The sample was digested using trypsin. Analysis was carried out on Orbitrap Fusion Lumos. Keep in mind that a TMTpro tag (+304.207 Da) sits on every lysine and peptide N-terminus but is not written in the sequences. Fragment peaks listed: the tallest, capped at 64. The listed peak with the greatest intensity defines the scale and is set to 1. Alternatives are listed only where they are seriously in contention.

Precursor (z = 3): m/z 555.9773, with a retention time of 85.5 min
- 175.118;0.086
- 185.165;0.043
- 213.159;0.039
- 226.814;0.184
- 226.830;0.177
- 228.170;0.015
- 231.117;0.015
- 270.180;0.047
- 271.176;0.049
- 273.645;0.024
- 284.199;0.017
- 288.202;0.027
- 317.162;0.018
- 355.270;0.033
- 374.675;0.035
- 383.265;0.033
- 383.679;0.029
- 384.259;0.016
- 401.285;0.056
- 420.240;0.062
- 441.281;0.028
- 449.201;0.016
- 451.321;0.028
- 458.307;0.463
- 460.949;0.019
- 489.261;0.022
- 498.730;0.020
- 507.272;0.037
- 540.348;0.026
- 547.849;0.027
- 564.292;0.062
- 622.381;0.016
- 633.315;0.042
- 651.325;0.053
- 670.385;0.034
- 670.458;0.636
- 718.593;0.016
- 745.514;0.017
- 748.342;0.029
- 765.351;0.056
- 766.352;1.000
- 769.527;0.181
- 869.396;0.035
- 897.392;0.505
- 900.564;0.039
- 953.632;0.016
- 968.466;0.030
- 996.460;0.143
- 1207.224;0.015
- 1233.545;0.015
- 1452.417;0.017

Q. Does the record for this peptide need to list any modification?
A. None.

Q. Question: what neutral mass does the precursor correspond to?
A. 1664.910 Da, obtained as 3 × (m/z − 1.00728).

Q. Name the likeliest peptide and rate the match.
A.
1. DSGSDMVLVGLLR (confidence 0.99)

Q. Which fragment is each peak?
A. 766.352 is b5; 670.458 is y6; 897.392 is b6; 458.307 is y4; 769.527 is y7; 996.460 is b7; 175.118 is y1; 420.240 is b1; 564.292 is b3; 401.285 is y3; 651.325 is b4; 271.176 is y2-17; 270.180 is internal LVG; 185.165 is internal VL-28; 633.315 is b4-18; 213.159 is internal VL; 900.564 is y8; 507.272 is b2; 869.396 is a6; 383.265 is internal LVGL; 968.466 is a7; 748.342 is b5-18; 441.281 is y4-17; 288.202 is y2; 540.348 is y5-17; 489.261 is b2-18; 384.259 is y3-17; 231.117 is internal MV